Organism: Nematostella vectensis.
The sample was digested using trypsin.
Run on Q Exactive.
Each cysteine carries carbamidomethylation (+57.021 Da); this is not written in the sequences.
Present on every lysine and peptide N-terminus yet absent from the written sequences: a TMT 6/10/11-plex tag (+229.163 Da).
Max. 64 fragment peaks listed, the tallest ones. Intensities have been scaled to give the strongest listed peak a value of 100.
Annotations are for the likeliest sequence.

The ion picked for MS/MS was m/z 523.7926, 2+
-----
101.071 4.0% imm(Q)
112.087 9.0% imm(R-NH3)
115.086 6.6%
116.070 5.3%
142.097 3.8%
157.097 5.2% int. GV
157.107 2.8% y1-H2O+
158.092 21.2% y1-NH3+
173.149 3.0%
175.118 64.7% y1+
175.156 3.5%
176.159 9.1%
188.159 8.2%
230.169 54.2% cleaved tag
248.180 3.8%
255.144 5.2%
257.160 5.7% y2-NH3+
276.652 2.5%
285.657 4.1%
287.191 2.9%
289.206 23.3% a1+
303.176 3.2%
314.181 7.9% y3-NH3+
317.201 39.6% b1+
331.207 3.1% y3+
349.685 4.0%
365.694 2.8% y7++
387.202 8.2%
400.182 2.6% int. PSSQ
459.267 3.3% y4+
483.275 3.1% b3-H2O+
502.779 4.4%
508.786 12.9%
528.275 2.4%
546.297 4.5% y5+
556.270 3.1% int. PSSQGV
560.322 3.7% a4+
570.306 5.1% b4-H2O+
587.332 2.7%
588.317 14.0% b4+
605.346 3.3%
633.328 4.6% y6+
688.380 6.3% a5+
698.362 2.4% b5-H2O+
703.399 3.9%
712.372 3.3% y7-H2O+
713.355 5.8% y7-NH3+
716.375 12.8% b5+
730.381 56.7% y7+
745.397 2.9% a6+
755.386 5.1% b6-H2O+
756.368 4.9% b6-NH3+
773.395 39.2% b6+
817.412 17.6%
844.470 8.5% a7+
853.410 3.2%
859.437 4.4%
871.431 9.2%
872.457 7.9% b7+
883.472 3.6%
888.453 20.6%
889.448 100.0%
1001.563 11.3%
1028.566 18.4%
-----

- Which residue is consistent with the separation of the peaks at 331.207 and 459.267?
  The residue matching the gap of 128.060 is glutamine (Q), residue mass 128.059.

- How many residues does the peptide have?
  It contains 8 residues.

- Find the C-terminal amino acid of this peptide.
  The residue is arginine (R).

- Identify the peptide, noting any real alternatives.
  1. SPSSQGVR 99%

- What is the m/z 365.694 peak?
  The peak at m/z 365.694 is assigned to y7++, which represents the last 7 residues (PSSQGVR), charge 2+.

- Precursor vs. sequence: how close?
  Calculation gives m/z 523.7932, hence an error of -1.2 ppm.

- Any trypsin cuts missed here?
  Missed cleavages: none.

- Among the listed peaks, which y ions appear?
  y1, y3, y4, y5, y6 and y7.